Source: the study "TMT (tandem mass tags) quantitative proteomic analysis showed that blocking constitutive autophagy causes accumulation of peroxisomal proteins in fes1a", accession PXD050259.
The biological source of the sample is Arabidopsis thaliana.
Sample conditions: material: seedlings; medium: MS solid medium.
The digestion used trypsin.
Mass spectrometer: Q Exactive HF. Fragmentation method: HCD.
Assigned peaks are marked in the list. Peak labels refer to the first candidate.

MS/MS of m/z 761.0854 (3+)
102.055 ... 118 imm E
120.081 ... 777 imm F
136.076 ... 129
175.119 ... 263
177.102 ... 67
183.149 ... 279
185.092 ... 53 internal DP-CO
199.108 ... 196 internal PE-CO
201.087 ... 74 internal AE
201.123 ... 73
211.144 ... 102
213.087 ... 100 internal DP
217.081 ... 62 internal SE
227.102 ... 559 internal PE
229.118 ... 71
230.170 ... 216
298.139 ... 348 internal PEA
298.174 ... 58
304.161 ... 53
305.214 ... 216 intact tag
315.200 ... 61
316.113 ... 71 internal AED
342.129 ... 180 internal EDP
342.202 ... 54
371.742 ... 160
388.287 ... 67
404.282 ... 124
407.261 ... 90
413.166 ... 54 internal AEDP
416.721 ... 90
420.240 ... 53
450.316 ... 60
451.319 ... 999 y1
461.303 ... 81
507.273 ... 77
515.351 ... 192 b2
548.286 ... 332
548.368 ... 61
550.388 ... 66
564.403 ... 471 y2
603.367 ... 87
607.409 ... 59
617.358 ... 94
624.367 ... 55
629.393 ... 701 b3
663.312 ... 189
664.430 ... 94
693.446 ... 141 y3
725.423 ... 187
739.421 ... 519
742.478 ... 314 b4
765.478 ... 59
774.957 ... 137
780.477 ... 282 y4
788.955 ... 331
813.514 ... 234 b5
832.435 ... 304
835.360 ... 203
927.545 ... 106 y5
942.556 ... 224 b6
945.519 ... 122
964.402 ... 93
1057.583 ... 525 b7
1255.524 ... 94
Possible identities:
- [+304.2071]-PLNLAEDPEAFSELK[+304.2071] (strong, 90%)
Elemental formula: C91[13C]14H167N19[15N]4O32
Calculated monoisotopic mass: 2280.2499 Da
Explained intensity: 57%
Bonds covered: 11 of 14
Residues whose order the peaks leave open: P1-L2, P8-A10